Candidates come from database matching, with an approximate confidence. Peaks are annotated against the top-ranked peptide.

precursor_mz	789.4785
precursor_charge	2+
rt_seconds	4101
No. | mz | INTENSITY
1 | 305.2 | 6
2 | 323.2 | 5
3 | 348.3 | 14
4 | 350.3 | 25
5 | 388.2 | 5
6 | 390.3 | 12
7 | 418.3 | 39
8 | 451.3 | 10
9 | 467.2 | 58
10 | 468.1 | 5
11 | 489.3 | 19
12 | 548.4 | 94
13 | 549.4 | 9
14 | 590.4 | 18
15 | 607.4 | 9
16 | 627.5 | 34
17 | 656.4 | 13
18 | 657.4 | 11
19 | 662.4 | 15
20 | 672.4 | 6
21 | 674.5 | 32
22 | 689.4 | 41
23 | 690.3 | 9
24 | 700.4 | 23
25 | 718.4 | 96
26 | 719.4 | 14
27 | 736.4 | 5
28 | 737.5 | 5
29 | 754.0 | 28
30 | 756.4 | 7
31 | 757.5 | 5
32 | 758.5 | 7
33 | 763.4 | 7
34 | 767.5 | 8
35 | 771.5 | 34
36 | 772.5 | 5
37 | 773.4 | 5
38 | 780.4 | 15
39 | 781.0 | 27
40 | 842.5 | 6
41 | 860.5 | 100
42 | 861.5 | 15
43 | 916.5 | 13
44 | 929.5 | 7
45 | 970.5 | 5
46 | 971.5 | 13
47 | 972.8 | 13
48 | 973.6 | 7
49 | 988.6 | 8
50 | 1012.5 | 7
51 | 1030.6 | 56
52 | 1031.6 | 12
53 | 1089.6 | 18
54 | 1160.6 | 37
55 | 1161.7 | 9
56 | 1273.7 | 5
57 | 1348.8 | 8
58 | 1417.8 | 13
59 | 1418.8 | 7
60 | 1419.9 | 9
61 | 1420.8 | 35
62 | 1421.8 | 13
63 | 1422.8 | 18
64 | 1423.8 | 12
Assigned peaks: 451.3 is y1 | 548.4 is y2 | 662.4 is y3 | 763.4 is y4 | 860.5 is y5 | 988.6 is y6 | 1089.6 is y7 | 1160.6 is y8 | 418.3 is b1 | 489.3 is b2 | 590.4 is b3 | 718.4 is b4 | 916.5 is b6 | 1030.6 is b7 | 842.5 is y5-18 | 970.5 is y6-18 | 971.5 is y6-17 | 700.4 is b4-18 | 1012.5 is b7-18 | 390.3 is a1 | 780.4 is p-18^2 | 549.4 is y2 iso1 | 719.4 is b4 iso1 | 861.5 is y5 iso1 | 1031.6 is b7 iso1 | 1161.7 is y8 iso1
Likeliest peptide: [TMTpro]-IATQPTNPK[TMTpro]
Match confidence: 0.99
Error: -0.6 ppm; Explained intensity: 54%; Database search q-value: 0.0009; Organism: Homo sapiens; Neutral mass: 1576.942 Da; Stretches of unproven order: none

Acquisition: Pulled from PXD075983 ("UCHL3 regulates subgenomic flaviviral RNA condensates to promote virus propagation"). Sample origin: Homo sapiens. Sample details: strain: HEK293; material: streptavidin pulldown of cell lysate; extract: biotinylated proteins (BASU proximity labelling, streptavidin enrichment); mixed conditions: ZIKV sfRNA-BoxB or control RNA motif, Zika virus or mock infection. The peptides come from proteins digested with trypsin. Fragmentation by CID; spectra measured on Q Exactive HF. Fragment tolerance: 0.5 m/z.